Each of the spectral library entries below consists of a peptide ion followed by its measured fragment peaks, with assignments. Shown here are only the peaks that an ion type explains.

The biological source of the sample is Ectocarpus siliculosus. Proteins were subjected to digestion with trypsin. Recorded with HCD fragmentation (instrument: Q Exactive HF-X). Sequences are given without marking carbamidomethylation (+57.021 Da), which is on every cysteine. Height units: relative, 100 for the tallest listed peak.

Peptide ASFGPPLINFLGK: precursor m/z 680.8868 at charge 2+
m_z=120.081 | rel=100 | id=immonium F
m_z=129.102 | rel=18 | id=y_1-H2O
m_z=130.086 | rel=8 | id=y_1-NH3
m_z=131.082 | rel=5 | id=a_2
m_z=147.113 | rel=18 | id=y_1
m_z=159.076 | rel=8 | id=b_2
m_z=204.135 | rel=14 | id=y_2
m_z=288.134 | rel=11 | id=b_3-H2O
m_z=292.128 | rel=5 | id=int SFG
m_z=317.218 | rel=4 | id=y_3
m_z=363.166 | rel=8 | id=b_4
m_z=451.280 | rel=8 | id=y_8++
m_z=464.282 | rel=5 | id=y_4
m_z=499.805 | rel=63 | id=y_9++
m_z=578.329 | rel=8 | id=y_5
m_z=585.340 | rel=6 | id=int PLINF
m_z=691.416 | rel=6 | id=y_6
m_z=804.494 | rel=4 | id=y_7
m_z=901.552 | rel=32 | id=y_8
m_z=998.603 | rel=26 | id=y_9
m_z=1055.624 | rel=17 | id=y_10
Match probability: 0.99